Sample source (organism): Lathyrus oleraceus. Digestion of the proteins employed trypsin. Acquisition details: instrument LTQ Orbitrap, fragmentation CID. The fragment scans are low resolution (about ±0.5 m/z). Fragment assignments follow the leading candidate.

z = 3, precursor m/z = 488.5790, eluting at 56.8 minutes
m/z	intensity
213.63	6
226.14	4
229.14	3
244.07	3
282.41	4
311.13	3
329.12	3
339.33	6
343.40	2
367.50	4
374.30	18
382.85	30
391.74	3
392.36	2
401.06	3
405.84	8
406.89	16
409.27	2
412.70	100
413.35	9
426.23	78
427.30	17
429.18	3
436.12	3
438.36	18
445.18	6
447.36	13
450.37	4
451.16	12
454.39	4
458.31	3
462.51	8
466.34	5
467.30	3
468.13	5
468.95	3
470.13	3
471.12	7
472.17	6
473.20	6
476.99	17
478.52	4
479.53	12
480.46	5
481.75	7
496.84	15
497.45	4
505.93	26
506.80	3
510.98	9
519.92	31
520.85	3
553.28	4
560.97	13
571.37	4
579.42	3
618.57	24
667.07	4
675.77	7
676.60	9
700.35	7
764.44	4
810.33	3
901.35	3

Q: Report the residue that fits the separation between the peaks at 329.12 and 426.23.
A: Difference 97.11, in line with proline (P) (residue mass 97.05).

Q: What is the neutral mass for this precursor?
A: 1462.715 Da, which is the difference m/z − 1.00728 multiplied by 3.

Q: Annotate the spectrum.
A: {"329.12": "y3", "426.23": "y4", "339.33": "y7 2+", "764.44": "y8", "382.85": "y8 2+", "447.36": "y9 2+", "496.84": "y10 2+", "560.97": "y11 2+", "618.57": "y12 2+", "412.70": "y12 3+", "675.77": "y13 2+", "229.14": "b2", "571.37": "b5", "700.35": "b6", "901.35": "b9", "519.92": "b10 2+", "438.36": "y9-H2O 2+", "553.28": "b5-H2O", "510.98": "b10-H2O 2+", "451.16": "b9 2+ or y13 3+", "427.30": "y4 iso1"}

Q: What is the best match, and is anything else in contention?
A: LDDKVESGGHPGPR
How sure: 99%